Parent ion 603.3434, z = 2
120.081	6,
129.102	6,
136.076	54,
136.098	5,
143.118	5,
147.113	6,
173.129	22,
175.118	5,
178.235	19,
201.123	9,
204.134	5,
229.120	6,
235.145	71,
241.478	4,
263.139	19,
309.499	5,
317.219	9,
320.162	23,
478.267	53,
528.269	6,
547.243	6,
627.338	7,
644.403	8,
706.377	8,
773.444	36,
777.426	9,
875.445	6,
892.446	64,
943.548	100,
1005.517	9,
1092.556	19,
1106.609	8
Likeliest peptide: VYGIEVEVLGK - firm, 99%
Modifications: none
Chemical formula: C56H92N12O17
Calculated mass: 1204.6703 Da
Cleavages seen: 8 of 10
Protein: procollagen-lysine 5-dioxygenase (LOC113495745, A0A7E5VQ53)
Protein positions: 74-84
Precursor neutral mass: 1204.672 Da
Order taken from the database: V6-V8
Fragment ions:
m/z 129.102: y1-H2O
m/z 136.076: Imm-Y
m/z 147.113: y1
m/z 201.123: int. EV-CO
m/z 204.134: y2
m/z 229.120: int. EV
m/z 235.145: a2
m/z 263.139: b2
m/z 317.219: y3
m/z 320.162: b3
m/z 644.403: y6
m/z 773.444: y7
m/z 943.548: y9
m/z 1106.609: y10

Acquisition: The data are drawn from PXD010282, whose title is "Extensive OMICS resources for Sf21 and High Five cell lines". The study covers Spodoptera frugiperda and Trichoplusia ni. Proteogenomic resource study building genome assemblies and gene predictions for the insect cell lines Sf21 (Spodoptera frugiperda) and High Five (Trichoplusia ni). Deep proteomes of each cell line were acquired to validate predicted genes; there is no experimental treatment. Sample conditions: strain: High Five; material: cells; extract: tryptic peptides, high pH reversed-phase prefractionated; method: MaxQuant Andromeda peak list, HCD FTMS. Protease: trypsin. The software merged each recognised isotope cluster into one peak at charge 1.